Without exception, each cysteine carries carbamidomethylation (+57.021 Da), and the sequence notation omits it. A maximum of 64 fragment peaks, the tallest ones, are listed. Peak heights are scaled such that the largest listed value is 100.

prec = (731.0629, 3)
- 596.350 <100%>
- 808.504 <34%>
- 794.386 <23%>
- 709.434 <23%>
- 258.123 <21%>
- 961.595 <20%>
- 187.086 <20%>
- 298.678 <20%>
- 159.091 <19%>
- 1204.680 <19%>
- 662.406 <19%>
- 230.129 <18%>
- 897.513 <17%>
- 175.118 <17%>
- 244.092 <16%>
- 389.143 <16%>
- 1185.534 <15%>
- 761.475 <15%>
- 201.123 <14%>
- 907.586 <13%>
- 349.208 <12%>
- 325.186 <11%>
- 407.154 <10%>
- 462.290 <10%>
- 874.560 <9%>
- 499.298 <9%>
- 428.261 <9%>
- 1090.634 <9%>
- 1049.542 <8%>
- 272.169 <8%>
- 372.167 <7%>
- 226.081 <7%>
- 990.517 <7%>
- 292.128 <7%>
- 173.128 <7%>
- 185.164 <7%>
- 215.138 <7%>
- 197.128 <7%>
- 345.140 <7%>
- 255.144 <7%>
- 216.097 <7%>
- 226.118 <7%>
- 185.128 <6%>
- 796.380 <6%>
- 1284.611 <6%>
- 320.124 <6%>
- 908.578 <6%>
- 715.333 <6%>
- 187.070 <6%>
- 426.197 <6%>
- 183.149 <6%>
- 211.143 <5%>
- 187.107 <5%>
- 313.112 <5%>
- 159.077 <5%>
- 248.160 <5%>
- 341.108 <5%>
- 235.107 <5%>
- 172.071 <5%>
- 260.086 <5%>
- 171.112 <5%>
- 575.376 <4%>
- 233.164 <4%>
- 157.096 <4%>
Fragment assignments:
- y1, 175.118
- y2, 272.169
- y4, 428.261
- y5, 499.298
- y6, 596.350
- y6(2+), 298.678
- y7, 709.434
- y8, 808.504
- b2, 172.071
- b13, 1185.534
- b14, 1284.611
- y2-NH3, 255.144
- b4-NH3, 341.108
- int(PAG), 226.118
- int(GAD), 244.092
- int(PAGV), 325.186
- int(TGAD), 345.140
Ranking:
#1 GNEGLGEALTGADVVVIPAGVPR | 90%
Molecular formula: C95H159N27O32 | Calculated mass: 2190.1644 Da | Error: +1.1 ppm | Intensity explained: 40% | Bond coverage: 10 of 22 | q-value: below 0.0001 | From protein: malate dehydrogenase (PTTT1_LOCUS33336, A0A8J9SQU9) | Location: 21-43 | Taxon: Phaeodactylum tricornutum

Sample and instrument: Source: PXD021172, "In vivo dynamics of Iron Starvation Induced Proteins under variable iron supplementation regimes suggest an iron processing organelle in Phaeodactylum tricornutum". Material from Phaeodactylum tricornutum was analysed. Sample details: material: cells. Digested with trypsin. The mass spectrometer used for acquisition was Q Exactive Plus.